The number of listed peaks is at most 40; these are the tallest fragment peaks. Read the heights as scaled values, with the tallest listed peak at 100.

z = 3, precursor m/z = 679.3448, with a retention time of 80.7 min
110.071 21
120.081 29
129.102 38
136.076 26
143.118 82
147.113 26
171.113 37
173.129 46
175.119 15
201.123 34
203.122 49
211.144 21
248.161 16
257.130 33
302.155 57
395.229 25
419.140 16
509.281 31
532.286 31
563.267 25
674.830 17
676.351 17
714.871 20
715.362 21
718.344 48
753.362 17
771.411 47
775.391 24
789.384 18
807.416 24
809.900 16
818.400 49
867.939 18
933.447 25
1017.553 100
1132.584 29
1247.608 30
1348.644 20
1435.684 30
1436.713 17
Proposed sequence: GLMVSLSTDDPLQFHFTK (99%)
Modified residues: none
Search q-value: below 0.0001
Source protein: AMP deaminase 2 (Ampd2, Q9DBT5)
Protein's organism: Mus musculus
Measured neutral mass: 2035.013 Da
Order taken from the database: G1-L2, S5-L6, P11-L12, Q13-F14
Interpreted peaks:
m/z 110.071: imm H
m/z 120.081: imm F
m/z 129.102: y1-H2O
m/z 143.118: a2
m/z 147.113: y1
m/z 171.113: b2
m/z 173.129: int SL-CO
m/z 201.123: int SL
m/z 211.144: int PL
m/z 248.161: y2
m/z 302.155: b3
m/z 395.229: y3
m/z 419.140: int STDD
m/z 509.281: y8++
m/z 532.286: y4
m/z 674.830: y11++
m/z 718.344: y12++
m/z 771.411: b8-H2O
m/z 807.416: y6
m/z 809.900: y14-NH3++
m/z 818.400: y14++
m/z 867.939: y15++
m/z 933.447: y16++
m/z 1017.553: y8
m/z 1132.584: y9
m/z 1247.608: y10
m/z 1348.644: y11
m/z 1435.684: y12

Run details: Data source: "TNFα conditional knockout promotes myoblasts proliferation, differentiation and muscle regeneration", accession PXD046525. Biological source: Mus musculus. Recorded for this sample: material: primary myoblasts; genotype: floxed control (Tnf flox); time: 2 days differentiation; extract: cytoplasmic protein fraction. Digestion: trypsin. The mass spectrometer used was Orbitrap Exploris 480, with HCD as the fragmentation method.